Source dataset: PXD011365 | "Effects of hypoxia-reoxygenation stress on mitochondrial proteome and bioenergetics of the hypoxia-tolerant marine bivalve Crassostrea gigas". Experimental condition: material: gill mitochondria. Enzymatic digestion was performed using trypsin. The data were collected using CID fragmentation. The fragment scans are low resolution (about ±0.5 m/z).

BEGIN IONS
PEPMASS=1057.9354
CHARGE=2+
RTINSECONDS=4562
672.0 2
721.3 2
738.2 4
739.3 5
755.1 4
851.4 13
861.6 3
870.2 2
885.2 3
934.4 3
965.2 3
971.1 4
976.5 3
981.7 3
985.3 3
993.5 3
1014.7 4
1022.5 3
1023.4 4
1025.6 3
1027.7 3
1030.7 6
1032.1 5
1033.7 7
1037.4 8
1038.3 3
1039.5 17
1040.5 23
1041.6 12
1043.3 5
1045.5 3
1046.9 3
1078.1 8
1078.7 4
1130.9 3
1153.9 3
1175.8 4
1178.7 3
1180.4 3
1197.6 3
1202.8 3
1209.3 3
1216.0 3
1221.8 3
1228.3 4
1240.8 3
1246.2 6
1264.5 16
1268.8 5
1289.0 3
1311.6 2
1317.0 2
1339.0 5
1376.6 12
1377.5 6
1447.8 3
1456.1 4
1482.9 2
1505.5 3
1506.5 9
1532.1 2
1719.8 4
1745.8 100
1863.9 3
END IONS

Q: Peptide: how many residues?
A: The peptide is 17 residues long.

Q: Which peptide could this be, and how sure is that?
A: {"EMGYEEPELWLENVDDM[Oxidation]": "99%"}

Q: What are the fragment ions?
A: y6 at 738.2; y7 at 851.4; y8 at 1037.4; y11 at 1376.6; b6 at 739.3; b8 at 965.2; b10 at 1264.5; b12 at 1506.5; b14 at 1719.8; y8 iso1 at 1038.3